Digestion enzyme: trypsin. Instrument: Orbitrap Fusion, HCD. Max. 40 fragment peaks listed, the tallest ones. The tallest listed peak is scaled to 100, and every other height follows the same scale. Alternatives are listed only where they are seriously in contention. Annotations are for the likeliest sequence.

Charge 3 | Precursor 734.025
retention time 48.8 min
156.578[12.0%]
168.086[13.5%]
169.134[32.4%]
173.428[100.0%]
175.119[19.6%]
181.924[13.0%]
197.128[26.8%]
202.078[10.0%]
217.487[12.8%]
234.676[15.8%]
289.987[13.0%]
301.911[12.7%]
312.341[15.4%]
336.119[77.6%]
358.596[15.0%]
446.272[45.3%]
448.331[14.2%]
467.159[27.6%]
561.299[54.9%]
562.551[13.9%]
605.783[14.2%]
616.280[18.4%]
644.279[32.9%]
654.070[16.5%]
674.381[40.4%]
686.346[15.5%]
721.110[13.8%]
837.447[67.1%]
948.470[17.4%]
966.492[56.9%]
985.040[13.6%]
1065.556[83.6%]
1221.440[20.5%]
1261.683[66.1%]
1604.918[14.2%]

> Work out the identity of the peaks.
175.119 (y1 +R); 446.272 (y4 +SAI); 561.299 (y5 +D); 674.381 (y6 +I); 837.447 (y7 +Y); 966.492 (y8 +E); 1065.556 (y9 +V); 1261.683 (y11 +PV); 336.119 (b3 +DGY); 467.159 (b4 +M); 948.470 (y8-H2O); 169.134 (internal-PV-CO); 197.128 (internal-PV)

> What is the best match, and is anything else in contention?
DGYMISSGQPVVEYIDSAIR
Probability correct: 99%

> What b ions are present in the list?
b3 and b4.

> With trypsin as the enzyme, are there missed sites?
None present.